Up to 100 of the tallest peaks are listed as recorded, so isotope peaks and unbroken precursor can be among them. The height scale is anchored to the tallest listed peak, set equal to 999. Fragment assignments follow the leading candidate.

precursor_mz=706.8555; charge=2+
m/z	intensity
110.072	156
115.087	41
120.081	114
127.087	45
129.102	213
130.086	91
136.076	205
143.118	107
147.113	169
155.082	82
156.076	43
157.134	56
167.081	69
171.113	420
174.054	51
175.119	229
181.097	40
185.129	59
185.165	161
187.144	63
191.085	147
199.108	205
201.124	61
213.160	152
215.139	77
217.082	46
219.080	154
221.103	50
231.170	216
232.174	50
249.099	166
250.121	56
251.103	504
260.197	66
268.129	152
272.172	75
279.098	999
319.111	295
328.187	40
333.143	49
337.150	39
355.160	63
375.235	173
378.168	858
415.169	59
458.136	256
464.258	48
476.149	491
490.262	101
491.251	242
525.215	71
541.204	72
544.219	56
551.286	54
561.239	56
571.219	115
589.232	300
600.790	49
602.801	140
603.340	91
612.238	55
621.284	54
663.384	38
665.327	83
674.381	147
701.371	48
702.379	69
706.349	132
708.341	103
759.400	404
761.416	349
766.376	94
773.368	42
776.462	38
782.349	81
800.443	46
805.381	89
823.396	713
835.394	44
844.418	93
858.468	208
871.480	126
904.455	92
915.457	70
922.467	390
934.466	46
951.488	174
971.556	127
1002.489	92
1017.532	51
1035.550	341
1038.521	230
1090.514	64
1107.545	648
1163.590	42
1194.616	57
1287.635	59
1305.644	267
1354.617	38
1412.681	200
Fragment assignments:
129.102 y1-H2O+
130.086 y1-NH3+
136.076 Y immonium
147.113 y1+
251.103 a2+
260.197 y2+
279.098 b2+
378.168 b3+
464.258 y4+
491.251 b4+
551.286 y5+
665.327 y6+
702.379 y7-CH4SO+
759.400 y8-CH4SO+
766.376 y7+
805.381 y8-H2O+
823.396 y8+
844.418 b8-H2O+
858.468 y9-CH4SO+
904.455 y9-H2O+
922.467 y9+
971.556 y10-CH4SO+
1017.532 y10-H2O+
1035.550 y10+
Top candidate: DYVLVGTNSGM(ox)IK
Certainty: near certain, 99%
Also possible: -
Formula: C61H101N15O21S; Calculated mass: 1411.7017 Da; Precursor mass error: -3.7 ppm; Measured neutral mass: 1411.696 Da

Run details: Species listed for the study: Spodoptera frugiperda and Trichoplusia ni. Conditions of this sample: strain: Sf21; material: cells; extract: tryptic peptides, high pH reversed-phase prefractionated; method: MaxQuant Andromeda peak list, HCD FTMS. Protease used: trypsin. Fragment peaks have been charge-reduced to 1+ wherever their charge could be determined.